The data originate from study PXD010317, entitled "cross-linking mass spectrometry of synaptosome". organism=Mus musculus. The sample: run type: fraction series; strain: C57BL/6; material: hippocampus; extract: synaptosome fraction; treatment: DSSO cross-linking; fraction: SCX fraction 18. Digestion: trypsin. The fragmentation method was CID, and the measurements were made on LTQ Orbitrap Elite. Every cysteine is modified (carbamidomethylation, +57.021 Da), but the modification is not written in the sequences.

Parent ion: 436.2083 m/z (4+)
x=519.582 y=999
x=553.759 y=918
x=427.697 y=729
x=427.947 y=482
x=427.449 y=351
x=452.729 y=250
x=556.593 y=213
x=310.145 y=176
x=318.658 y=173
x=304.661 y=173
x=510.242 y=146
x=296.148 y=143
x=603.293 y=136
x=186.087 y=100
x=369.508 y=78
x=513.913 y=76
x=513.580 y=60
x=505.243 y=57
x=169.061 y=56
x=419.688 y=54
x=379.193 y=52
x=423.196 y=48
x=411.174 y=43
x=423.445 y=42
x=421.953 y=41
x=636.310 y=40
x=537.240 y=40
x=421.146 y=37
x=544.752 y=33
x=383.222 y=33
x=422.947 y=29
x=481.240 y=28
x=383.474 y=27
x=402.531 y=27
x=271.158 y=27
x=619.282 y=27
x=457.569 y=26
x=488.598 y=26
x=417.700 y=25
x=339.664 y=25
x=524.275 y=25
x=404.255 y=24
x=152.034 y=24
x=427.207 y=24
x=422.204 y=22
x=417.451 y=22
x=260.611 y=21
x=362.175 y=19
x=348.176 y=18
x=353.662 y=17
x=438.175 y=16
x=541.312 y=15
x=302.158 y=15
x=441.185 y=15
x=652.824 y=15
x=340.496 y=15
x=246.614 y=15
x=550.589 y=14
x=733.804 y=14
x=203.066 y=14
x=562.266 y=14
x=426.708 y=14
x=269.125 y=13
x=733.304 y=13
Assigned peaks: 169.061: b_2-NH3; 186.087: b_2; 203.066: int SD; 260.611: b_5-NH3²⁺; 269.125: b_5²⁺; 271.158: y_5²⁺; 302.158: y_8³⁺; 310.145: b_6-NH3²⁺; 318.658: b_6²⁺; 340.496: y_9³⁺; 353.662: b_7-NH3²⁺; 362.175: b_7²⁺; 369.508: y_10³⁺; 379.193: y_7²⁺; 402.531: y_11³⁺; 411.174: b_8-NH3²⁺; 419.688: b_8²⁺; 421.146: b_4-NH3; 421.953: y_15⁴⁺; 422.204: y_15⁴⁺ isotope; 438.175: b_4; 452.729: y_8²⁺; 481.240: y_13³⁺; 510.242: y_9²⁺; 519.582: y_14³⁺; 537.240: b_5; 541.312: y_5; 544.752: y_10-H2O²⁺; 553.759: y_10²⁺; 562.266: y_15³⁺; 603.293: y_11²⁺; 619.282: b_6-NH3; 636.310: b_6; 652.824: y_12²⁺; 733.304: b_14-NH3²⁺; 733.804: b_14-NH3²⁺ isotope
Leading candidate: GQDHVVSDFSEHGSLK
Conf.: confident
Modified residues: none
Elemental formula: C74H112N22O27
Calculated monoisotopic mass: 1740.8067 Da
Explained intensity: 57%
Taxon: Mus musculus
Measured neutral mass: 1740.804 Da
Residues whose order the peaks leave open: S10-E11, H12-K16